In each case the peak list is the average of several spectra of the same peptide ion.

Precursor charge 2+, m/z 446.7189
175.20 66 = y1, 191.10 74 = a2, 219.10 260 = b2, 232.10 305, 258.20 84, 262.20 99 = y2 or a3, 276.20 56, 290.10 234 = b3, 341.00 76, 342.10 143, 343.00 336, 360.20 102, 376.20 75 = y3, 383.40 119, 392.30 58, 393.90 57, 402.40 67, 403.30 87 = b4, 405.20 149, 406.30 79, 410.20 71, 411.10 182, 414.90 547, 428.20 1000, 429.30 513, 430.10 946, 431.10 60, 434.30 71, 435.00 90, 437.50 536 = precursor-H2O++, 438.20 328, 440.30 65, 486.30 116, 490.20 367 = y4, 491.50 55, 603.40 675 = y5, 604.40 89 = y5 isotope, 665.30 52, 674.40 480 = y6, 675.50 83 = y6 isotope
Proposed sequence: M(ox)AALNNSR
Match probability: 99%
Mods: oxidation on M1; Calculated monoisotopic mass: 891.4233 Da; Cleavages seen: 5 of 7; From protein: Probable transketolase (SPBC2G5.05, Q9URM2); Protein positions: 458-465; Protein's organism: Schizosaccharomyces pombe; Residues whose order the peaks leave open: M1-A2, N6-S7

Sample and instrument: Organism: Schizosaccharomyces pombe. Fragmentation | CID. Low-resolution MS/MS; allow 0.5 m/z on fragment masses.